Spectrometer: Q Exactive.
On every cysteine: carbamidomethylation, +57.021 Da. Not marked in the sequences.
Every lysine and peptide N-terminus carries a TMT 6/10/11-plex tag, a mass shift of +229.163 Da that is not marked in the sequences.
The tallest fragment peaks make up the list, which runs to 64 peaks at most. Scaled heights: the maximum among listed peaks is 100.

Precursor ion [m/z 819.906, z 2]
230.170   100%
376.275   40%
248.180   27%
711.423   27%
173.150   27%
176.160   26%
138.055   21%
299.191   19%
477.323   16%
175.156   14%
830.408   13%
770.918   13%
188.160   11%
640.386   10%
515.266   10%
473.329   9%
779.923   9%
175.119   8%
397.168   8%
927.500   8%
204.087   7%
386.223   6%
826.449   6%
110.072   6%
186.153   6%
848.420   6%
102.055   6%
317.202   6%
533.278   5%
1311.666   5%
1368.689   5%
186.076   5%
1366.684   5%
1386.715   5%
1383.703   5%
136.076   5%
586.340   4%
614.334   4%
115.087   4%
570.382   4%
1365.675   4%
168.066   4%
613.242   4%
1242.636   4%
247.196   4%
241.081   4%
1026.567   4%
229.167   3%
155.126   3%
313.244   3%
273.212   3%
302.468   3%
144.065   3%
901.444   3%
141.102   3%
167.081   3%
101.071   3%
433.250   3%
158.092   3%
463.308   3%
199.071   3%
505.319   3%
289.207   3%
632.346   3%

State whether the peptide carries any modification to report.
Yes, it is modified: phosphorylation on S1.

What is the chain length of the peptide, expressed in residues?
10 residues in total.

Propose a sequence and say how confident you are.
1. S[Phospho]SEVTDAYTK [95%]

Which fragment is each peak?
376.275 -> y1 | 477.323 -> y2 | 640.386 -> y3 | 711.423 -> y4 | 826.449 -> y5 | 927.500 -> y6 | 1026.567 -> y7 | 1242.636 -> y9 | 397.168 -> b1 | 613.242 -> b3 | 386.223 -> b2-H3PO4 | 515.266 -> b3-H3PO4 | 614.334 -> b4-H3PO4 | 830.408 -> b6-H3PO4 | 901.444 -> b7-H3PO4 | 770.918 -> p-H3PO4^2 | 102.055 -> Imm-E | 136.076 -> Imm-Y | 230.170 -> tag ion

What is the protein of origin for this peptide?
Ankyrin repeat domain-containing protein 12 (ANKRD12, Q6UB98), residues 1143 to 1152.

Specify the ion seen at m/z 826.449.
Assignment for m/z 826.449: y5, i.e. the last 5 residues (DAYTK), charge 1+.

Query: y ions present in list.
y1, y2, y3, y4, y5, y6, y7 and y9.

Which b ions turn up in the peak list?
b1 and b3.